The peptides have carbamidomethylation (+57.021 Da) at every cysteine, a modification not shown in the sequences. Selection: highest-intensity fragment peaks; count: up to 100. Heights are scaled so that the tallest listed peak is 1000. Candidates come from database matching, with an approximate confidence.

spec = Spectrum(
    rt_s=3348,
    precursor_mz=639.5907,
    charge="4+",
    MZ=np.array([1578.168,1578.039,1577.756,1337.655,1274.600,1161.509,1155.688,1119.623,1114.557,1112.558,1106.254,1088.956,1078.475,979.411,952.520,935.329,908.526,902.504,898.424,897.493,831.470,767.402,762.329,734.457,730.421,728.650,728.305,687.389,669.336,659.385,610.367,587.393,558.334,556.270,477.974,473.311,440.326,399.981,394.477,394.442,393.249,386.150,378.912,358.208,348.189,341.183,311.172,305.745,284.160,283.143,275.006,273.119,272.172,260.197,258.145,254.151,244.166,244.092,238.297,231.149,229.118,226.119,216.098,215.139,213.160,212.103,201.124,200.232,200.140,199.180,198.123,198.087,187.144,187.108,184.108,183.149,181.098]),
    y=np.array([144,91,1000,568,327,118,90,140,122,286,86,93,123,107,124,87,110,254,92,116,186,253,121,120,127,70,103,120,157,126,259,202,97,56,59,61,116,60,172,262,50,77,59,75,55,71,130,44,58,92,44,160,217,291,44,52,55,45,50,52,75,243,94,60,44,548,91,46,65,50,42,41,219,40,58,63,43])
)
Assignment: KLVVFFSSPNVPQCDQVHNVLK, probability 99%
Modified residues: only the fixed ones; Molecular formula: C116H183N31O32S; Mass error: -1.1 ppm; Matched intensity: 27%; Cleavages seen: 11 of 21; Protein match: Putative glutaredoxin, grx (G4V9X6); Position in protein: 21-42; Species: Schistosoma mansoni; Neutral mass: 2554.334 Da
Labelled peaks: 260.197 -> y(2)+ | 311.172 -> internal PNV | 386.150 -> internal PQC | 440.326 -> b(4)+ | 473.311 -> y(4)+ | 587.393 -> b(5)+ | 610.367 -> y(5)+ | 669.336 -> y(11)++ | 728.305 -> internal PQCDQV | 734.457 -> b(6)+ | 908.526 -> b(8)+ | 952.520 -> y(8)+ | 1112.558 -> y(9)+ | 1119.623 -> b(10)+ | 1337.655 -> y(11)+

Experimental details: The sample was taken from Schistosoma mansoni. Experimental condition: material: esophageal fragment; time: adult, 45 days after mouse infection. Enzymatic digestion was performed using trypsin.